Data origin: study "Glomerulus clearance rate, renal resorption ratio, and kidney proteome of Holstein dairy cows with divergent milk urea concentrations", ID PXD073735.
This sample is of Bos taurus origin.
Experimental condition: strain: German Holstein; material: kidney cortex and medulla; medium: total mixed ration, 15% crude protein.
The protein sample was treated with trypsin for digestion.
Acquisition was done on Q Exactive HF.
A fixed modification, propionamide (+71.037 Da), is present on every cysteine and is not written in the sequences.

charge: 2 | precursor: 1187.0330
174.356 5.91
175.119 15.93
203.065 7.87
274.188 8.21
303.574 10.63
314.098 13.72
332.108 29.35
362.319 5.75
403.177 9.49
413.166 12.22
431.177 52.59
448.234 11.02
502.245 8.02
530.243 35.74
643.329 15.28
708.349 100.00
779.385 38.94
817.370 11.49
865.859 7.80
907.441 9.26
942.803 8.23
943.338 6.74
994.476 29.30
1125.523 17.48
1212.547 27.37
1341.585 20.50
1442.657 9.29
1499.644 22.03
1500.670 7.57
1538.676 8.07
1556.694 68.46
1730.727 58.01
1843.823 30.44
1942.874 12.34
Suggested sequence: DSEVVLCGGTESMSQAPYCVR (prob. 99%)
PTMs: only the fixed ones | Calculated mass: 2372.0447 Da | Precursor error: +2.9 ppm | Share of listed intensity explained: 92% | Bond coverage: 18 of 20 | Source protein: 3-ketoacyl-CoA thiolase, mitochondrial (ACAA2, Q3T0R7) | Protein positions: 110-130
Peak annotations:
175.119 y1
274.188 y2
448.234 y3
708.349 y5
779.385 y6
907.441 y7
994.476 y8
1125.523 y9
1212.547 y10
1341.585 y11
1442.657 y12
1499.644 y13
1556.694 y14
1730.727 y15
865.859 y15++
1843.823 y16
1942.874 y17
203.065 b2
332.108 b3
431.177 b4
530.243 b5
643.329 b6
817.370 b7
1538.676 y14-H2O
314.098 b3-H2O
413.166 b4-H2O